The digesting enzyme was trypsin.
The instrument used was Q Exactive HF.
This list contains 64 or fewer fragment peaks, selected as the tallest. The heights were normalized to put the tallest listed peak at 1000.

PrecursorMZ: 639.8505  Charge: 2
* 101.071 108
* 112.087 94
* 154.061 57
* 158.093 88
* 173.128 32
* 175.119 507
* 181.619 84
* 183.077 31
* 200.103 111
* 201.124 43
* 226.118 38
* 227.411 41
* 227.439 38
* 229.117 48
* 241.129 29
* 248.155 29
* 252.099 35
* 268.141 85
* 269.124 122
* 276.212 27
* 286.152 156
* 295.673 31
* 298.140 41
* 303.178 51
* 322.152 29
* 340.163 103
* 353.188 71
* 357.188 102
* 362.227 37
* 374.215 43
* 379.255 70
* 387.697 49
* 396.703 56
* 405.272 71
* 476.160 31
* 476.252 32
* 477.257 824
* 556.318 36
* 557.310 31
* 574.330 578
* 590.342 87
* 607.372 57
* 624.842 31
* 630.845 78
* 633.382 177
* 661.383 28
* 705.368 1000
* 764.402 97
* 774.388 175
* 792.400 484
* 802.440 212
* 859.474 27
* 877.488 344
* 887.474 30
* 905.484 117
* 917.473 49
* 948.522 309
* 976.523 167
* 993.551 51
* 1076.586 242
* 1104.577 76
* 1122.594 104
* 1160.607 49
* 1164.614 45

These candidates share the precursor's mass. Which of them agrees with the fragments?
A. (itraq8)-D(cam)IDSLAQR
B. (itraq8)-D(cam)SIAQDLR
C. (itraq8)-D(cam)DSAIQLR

It's A: (itraq8)-D(cam)IDSLAQR.

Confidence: 0.90
Marked peaks:
y1 175.119
y2 303.178
y3 374.215
y5 574.330
y7 802.440
b1 477.257
b2 590.342
b3 705.368
b4 792.400
b5 905.484
b6 976.523
b7 1104.577
y1-NH3 158.093
y2-NH3 286.152
y3-NH3 357.188
y5-H2O 556.318
y5-NH3 557.310
b4-H2O 774.388
b5-H2O 887.474
a4 764.402
a5 877.488
a6 948.522
a7 1076.586
precursor-H2O(2+) 630.845
internal SL-CO 173.128
internal AQ 200.103
internal SL 201.124
internal ID 229.117
immonium Q 101.071
immonium R-NH3 112.087